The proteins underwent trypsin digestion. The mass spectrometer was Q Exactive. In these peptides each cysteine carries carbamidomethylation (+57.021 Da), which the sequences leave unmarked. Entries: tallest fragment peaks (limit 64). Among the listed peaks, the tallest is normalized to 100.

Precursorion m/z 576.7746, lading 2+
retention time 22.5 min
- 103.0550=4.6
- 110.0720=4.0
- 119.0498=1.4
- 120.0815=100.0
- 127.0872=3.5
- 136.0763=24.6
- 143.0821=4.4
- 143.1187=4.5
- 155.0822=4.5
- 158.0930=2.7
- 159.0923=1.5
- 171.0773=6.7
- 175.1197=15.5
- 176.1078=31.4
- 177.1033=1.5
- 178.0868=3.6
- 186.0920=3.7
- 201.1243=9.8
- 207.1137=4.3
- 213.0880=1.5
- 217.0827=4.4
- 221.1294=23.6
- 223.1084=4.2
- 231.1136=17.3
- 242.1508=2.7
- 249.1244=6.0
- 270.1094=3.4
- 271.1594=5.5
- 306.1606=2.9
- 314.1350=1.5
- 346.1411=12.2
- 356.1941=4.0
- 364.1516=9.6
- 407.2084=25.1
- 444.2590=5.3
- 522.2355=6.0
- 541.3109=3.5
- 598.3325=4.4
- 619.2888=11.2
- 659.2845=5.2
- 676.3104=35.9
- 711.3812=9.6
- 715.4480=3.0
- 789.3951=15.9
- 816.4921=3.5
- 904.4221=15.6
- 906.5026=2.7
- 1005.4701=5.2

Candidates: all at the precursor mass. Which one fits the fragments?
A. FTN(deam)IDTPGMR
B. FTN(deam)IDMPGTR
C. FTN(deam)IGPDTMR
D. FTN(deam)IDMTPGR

Choice C (FTN(deam)IGPDTMR).

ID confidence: 99%
Fragment annotation: y1 = 175.1197, y2 = 306.1606, y3 = 407.2084, y4 = 522.2355, y5 = 619.2888, y6 = 676.3104, y7 = 789.3951, y8 = 904.4221, y9 = 1005.4701, b2 = 249.1244, b3 = 364.1516, y1-NH3 = 158.0930, y6-NH3 = 659.2845, b2-H2O = 231.1136, b3-H2O = 346.1411, a2 = 221.1294, internal-GP-CO = 127.0872, internal-GP = 155.0822, internal-PD = 213.0880, internal-TN(deam) = 217.0827, internal-GPD = 270.1094, internal-PDT = 314.1350, F immonium = 120.0815